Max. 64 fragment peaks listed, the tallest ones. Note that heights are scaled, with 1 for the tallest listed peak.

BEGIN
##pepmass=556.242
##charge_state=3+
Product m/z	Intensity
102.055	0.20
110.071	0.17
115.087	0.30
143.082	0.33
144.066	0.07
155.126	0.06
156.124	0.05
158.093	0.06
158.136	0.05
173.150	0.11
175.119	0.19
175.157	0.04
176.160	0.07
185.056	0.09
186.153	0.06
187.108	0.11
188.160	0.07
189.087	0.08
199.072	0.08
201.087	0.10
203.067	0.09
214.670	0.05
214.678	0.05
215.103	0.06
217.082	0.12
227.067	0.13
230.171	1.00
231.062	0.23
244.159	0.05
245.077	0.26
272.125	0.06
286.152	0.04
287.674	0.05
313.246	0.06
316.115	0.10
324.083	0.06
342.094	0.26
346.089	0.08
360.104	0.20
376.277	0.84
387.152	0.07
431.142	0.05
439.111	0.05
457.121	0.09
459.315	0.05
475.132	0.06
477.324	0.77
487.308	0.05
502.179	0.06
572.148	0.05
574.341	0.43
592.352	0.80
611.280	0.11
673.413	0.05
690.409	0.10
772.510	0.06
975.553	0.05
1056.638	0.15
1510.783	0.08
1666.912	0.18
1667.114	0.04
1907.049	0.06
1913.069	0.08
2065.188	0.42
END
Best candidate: AAEDDEDDDVDTK[TMT6plex]
Confidence: confident
Intensity explained: 58%
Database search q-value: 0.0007
Protein match: Prothymosin alpha (PTMA, P06454)
Protein positions: 91-103
Observed mass: 1665.704 Da
Order taken from the database: E6-V10
Identified fragments: y1+ at 376.277; y2+ at 477.324; y3+ at 592.352; b2+ at 143.082; b3+ at 272.125; b4+ at 387.152; b5+ at 502.179; y2-H2O+ at 459.315; y3-H2O+ at 574.341; y3-H2O++ at 287.674; y4-H2O+ at 673.413; a2+ at 115.087; int. AED at 316.115; int. EDD-H2O at 342.094; int. DDD at 346.089; int. EDD at 360.104; int. AEDD at 431.142; int. DDED at 475.132; imm E at 102.055; whole tag at 230.171

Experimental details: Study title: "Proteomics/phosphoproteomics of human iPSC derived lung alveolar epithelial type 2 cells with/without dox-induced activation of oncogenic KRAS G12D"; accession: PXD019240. The sample was taken from Homo sapiens. Experimental condition: strain: iPSC line with NKX2-1 GFP and SFTPC tdTomato reporters; material: iPSC-derived alveolar epithelial type 2 cells; genotype: doxycycline-inducible KRAS G12D in AAVS1; extract: whole proteome; tmt mix: doxycycline vs vehicle. For digestion, trypsin was used. Tandem mass spectra were obtained on Q Exactive HF-X. Peaks come from MaxQuant's processed lists, in which most multiply charged fragments are given as 1+.